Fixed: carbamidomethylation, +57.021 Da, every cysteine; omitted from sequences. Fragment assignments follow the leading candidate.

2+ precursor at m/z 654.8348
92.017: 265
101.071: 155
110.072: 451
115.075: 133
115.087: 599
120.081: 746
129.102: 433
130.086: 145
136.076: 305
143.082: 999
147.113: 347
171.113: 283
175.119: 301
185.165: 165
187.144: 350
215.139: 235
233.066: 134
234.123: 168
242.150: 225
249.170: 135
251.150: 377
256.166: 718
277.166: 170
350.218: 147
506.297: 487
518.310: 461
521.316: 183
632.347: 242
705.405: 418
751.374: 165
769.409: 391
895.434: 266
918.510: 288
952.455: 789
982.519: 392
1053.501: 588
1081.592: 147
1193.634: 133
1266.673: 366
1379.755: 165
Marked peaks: 147.113 [y1] | 506.297 [y4] | 751.374 [y6] | 895.434 [y8] | 952.455 [y9] | 1053.501 [y10] | 143.082 [b1] | 256.166 [b2] | 129.102 [y1-H2O] | 130.086 [y1-NH3] | 115.087 [a1] | 187.144 [int. LT-CO] | 215.139 [int. LT] | 136.076 [imm Y]
First choice: (+43.01)-VLTGGSMNPYVK (0.85) or anything else (0.15)
Modifications: carbamylation on the N-terminus | Molecular formula: C57H93N15O18S | Theoretical neutral mass: 1307.6544 Da | Matched intensity: 48% | Bonds covered: 7 of 11 | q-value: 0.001 | From protein: alanine transaminase (NEMVEDRAFT_v1g236165, A7T0S1) | Residues: 19-30 | Neutral mass: 1307.655 Da | Order not shown by the fragments: G5-S6, M7-N8, P9-V11

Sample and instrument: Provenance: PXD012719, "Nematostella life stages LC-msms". Sample organism: Nematostella vectensis. Eggs dejellied with cysteine; lysis in 8 M urea/ammonium bicarbonate, DTT/iodoacetamide, trypsin digestion, C18 StageTip desalting; nanoUHPLC 180-min gradient on 50 cm PepMap C18, Q Exactive Plus, data-dependent top-15 HCD. The digesting enzyme was trypsin. Fragment peaks have been charge-reduced to 1+ wherever their charge could be determined.